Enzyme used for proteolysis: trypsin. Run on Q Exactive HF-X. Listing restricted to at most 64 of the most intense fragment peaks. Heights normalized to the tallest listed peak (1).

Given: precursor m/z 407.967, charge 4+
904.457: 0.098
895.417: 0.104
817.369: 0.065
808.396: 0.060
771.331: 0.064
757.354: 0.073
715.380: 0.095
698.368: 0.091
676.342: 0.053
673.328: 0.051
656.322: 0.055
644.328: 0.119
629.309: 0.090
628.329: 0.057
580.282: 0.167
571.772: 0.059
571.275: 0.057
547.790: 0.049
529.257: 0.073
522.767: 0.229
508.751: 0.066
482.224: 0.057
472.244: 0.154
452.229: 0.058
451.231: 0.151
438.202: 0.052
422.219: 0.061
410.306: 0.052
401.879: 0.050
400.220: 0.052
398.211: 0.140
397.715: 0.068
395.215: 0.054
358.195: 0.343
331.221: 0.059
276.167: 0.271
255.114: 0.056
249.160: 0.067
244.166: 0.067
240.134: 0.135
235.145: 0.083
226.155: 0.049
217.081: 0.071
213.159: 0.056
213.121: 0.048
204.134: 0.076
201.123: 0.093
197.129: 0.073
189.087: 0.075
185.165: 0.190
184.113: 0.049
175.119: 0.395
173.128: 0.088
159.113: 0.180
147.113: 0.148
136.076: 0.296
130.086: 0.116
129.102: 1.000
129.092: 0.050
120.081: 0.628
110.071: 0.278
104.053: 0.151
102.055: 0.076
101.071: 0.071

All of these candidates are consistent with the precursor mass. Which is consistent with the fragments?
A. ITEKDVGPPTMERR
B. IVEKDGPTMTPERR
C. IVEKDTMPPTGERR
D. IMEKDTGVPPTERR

C, namely IVEKDTMPPTGERR.

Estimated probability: 99%
Peak assignments: 102.06 (imm(E)) | 104.05 (imm(M)) | 175.12 (y(1)) | 185.17 (a(2)) | 213.16 (b(2)) | 331.22 (y(2)) | 358.20 (y(6)++) | 397.72 (y(7)-H2O++) | 398.21 (y(7)-NH3++) | 472.24 (y(8)++) | 482.22 (int(PPTGE)) | 522.77 (y(9)++) | 571.28 (y(10)-H2O++) | 571.77 (y(10)-NH3++) | 580.28 (y(10)++) | 644.33 (y(11)++) | 698.37 (y(6)-NH3) | 715.38 (y(6))